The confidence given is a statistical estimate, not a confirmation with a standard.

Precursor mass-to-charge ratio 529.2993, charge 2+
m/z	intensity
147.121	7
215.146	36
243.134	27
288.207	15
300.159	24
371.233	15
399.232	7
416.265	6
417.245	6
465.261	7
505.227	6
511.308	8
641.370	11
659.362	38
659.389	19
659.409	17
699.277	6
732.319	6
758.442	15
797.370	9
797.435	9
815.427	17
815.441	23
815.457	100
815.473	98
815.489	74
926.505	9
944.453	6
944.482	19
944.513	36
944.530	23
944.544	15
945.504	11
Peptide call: IEGVELEIR
Est. probability: 50%
Alternative assignments: IEGVELELR (50%)
Assigned peaks, assuming the first: y2 at 288.207 | y3 at 417.245 | y5 at 659.362 | y6 at 758.442 | y7 at 815.457 | y8 at 944.513 | b2 at 243.134 | b3 at 300.159 | b4 at 399.232 | b6 at 641.370 | y7-H2O at 797.435 | y8-H2O at 926.505 | a2 at 215.146 | a4 at 371.233 | y8 iso1 at 945.504

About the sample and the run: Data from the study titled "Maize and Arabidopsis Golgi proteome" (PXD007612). Species listed for the study: Arabidopsis thaliana and Zea mays. Digested with trypsin. Acquisition was done on TripleTOF 5600.